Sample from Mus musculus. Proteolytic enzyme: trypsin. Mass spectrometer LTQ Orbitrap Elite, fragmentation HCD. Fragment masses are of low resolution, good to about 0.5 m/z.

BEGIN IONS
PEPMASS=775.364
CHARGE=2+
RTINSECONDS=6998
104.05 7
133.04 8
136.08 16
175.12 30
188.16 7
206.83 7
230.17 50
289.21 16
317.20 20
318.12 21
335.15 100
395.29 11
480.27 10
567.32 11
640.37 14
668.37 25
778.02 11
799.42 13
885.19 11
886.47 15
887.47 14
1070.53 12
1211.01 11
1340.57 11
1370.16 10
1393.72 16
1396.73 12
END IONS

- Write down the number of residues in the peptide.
  Peptide length = 11 residues.

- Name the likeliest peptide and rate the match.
  [+229.1629]-SYSTMSITDC[+57.0215]R [0.99]

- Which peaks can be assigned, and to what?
  335.15	y2
175.12	y1
668.37	b4
318.12	y2-NH3
317.20	b1
289.21	a1
136.08	immonium Y
886.47	b6
640.37	a4
799.42	b5
1070.53	y9
567.32	b3
480.27	b2
104.05	immonium M

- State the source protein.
  Ribonuclease pancreatic (RNASE1, P61823, Bos taurus), residues 101 to 111.